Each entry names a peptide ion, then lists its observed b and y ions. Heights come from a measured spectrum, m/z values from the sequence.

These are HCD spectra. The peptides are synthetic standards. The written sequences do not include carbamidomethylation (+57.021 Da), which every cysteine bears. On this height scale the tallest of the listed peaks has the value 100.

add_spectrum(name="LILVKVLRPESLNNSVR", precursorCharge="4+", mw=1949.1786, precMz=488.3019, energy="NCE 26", Mz=np.array([175.119, 181.113, 227.175, 238.135, 274.187, 295.156, 340.259, 361.219, 439.328, 475.262, 504.627, 537.649, 559.673, 575.344, 581.390, 586.313, 589.305, 613.039, 624.906, 642.855, 666.491, 681.448, 692.389, 738.469, 756.436, 795.490, 805.970, 935.676]), i=np.array([23, 6, 56, 5, 39, 6, 17, 69, 8, 75, 23, 7, 3, 86, 7, 3, 39, 49, 100, 21, 3, 47, 27, 60, 40, 19, 10, 5]), ion=["y1", "y3++", "b2", "y4++", "y2", "y5++", "b3", "y3", "b4", "y4", "y13+++", "y14+++", "b15+++", "y15+++", "b10++", "y10++", "y5", "y16+++", "b11++", "y11++", "b6", "b12++", "y12++", "b13++", "y13++", "b14++", "y14++", "b8"])

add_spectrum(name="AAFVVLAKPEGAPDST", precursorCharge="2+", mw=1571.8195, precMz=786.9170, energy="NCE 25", Mz=np.array([120.066, 143.081, 207.098, 290.150, 322.124, 389.218, 419.177, 488.287, 490.214, 547.236, 601.371, 672.408, 727.388, 773.331, 800.503, 901.426, 972.463, 1026.598, 1083.620, 1085.547, 1154.657, 1184.616, 1283.684, 1366.737]), i=np.array([1, 2, 7, 54, 1, 66, 100, 49, 4, 3, 35, 28, 1, 38, 3, 28, 38, 4, 2, 39, 32, 30, 5, 4]), ion=["y1", "b2", "y2", "b3", "y3", "b4", "y4", "b5", "y5", "y6", "b6", "b7", "b15++", "y8", "b8", "y9", "y10", "b10", "b11", "y11", "b12", "y12", "y13", "b14"])

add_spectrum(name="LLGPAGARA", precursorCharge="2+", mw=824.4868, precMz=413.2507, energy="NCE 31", Mz=np.array([227.175, 271.656, 284.197, 300.167, 317.193, 374.215, 445.252, 542.305, 599.326, 712.410]), i=np.array([10, 21, 2, 5, 1, 15, 24, 16, 100, 15]), ion=["b2", "y6++", "b3", "y7++", "y3", "y4", "y5", "y6", "y7", "y8"])

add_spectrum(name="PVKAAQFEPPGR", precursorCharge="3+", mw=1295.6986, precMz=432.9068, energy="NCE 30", Mz=np.array([165.100, 175.119, 197.128, 213.627, 232.140, 298.182, 325.223, 329.193, 371.716, 396.261, 426.246, 467.298, 550.796, 555.289, 595.356, 600.330, 702.357, 742.425, 871.467, 972.490]), i=np.array([1, 3, 4, 21, 3, 1, 2, 21, 4, 2, 100, 2, 4, 8, 6, 2, 9, 4, 2, 1]), ion=["y3++", "y1", "b2", "y4++", "y2", "b6++", "b3", "y3", "b7++", "b4", "y4", "b5", "y10++", "y5", "b6", "y11++", "y6", "b7", "b8", "y9"])

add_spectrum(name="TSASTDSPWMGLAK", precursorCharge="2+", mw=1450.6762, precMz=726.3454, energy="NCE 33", Mz=np.array([147.113, 189.087, 218.150, 260.124, 331.234, 347.156, 388.255, 401.718, 445.234, 519.296, 705.375, 802.428, 889.460, 1004.487, 1105.535, 1192.567, 1263.604]), i=np.array([53, 66, 29, 16, 11, 11, 63, 11, 5, 42, 13, 100, 76, 55, 58, 68, 29]), ion=["y1", "b2", "y2", "b3", "y3", "b4", "y4", "y7++", "y8++", "y5", "y6", "y7", "y8", "y9", "y10", "y11", "y12"])

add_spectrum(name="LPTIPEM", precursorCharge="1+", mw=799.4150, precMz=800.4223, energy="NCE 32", Mz=np.array([211.144, 279.101, 312.192, 376.154, 425.276, 489.238, 651.371]), i=np.array([17, 10, 100, 90, 25, 8, 4]), ion=["b2", "y2", "b3", "y3", "b4", "y4", "b6"])

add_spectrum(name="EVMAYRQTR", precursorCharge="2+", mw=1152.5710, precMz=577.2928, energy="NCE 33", Mz=np.array([175.119, 229.118, 276.167, 280.667, 360.159, 397.717, 404.225, 431.196, 463.237, 512.771, 723.390, 750.360, 794.427, 878.419, 925.467, 979.467]), i=np.array([58, 56, 10, 3, 15, 9, 18, 6, 20, 100, 4, 8, 7, 6, 9, 20]), ion=["y1", "b2", "y2", "y4++", "b3", "y6++", "y3", "b4", "y7++", "y8++", "y5", "b6", "y6", "b7", "y7", "b8"])

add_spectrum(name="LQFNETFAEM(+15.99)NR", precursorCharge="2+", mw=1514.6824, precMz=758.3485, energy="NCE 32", Mz=np.array([175.119, 242.150, 289.162, 389.218, 392.176, 436.197, 503.261, 565.240, 632.304, 636.277, 783.345, 884.393, 1013.436, 1127.479, 1274.547]), i=np.array([6, 100, 6, 11, 2, 13, 2, 18, 4, 33, 34, 37, 16, 24, 41]), ion=["y1", "b2", "y2", "b3", "y6++", "y3", "b4", "y4", "b5", "y5", "y6", "y7", "y8", "y9", "y10"])

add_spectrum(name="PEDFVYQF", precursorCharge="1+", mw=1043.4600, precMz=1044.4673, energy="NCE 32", Mz=np.array([166.086, 227.103, 294.145, 342.130, 457.208, 489.198, 588.266, 751.330, 879.388]), i=np.array([2, 21, 4, 100, 3, 91, 39, 11, 3]), ion=["y1", "b2", "y2", "b3", "y3", "b4", "b5", "b6", "b7"])

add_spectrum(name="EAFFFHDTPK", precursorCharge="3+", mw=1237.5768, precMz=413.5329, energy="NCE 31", Mz=np.array([147.113, 201.087, 244.166, 299.153, 345.213, 372.687, 446.222, 460.240, 519.756, 555.274, 597.299, 744.367, 891.436]), i=np.array([23, 4, 53, 100, 42, 91, 86, 44, 17, 1, 100, 68, 15]), ion=["y1", "b2", "y2", "y5++", "y3", "y6++", "y7++", "y4", "y8++", "y9++", "y5", "y6", "y7"])

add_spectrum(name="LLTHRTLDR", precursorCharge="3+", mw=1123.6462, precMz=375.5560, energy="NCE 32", Mz=np.array([175.119, 227.175, 290.146, 330.693, 399.222, 403.230, 449.746, 475.775, 504.278, 506.288]), i=np.array([59, 5, 2, 8, 23, 3, 100, 2, 15, 67]), ion=["y1", "b2", "y2", "y5++", "y6++", "y3", "y7++", "b8++", "y4", "y8++"])

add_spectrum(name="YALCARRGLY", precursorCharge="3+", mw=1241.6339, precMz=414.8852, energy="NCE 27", Mz=np.array([182.081, 235.108, 295.165, 448.232, 504.774, 540.293]), i=np.array([25, 3, 1, 7, 52, 100]), ion=["y1", "b2", "y2", "y7++", "y8++", "y9++"])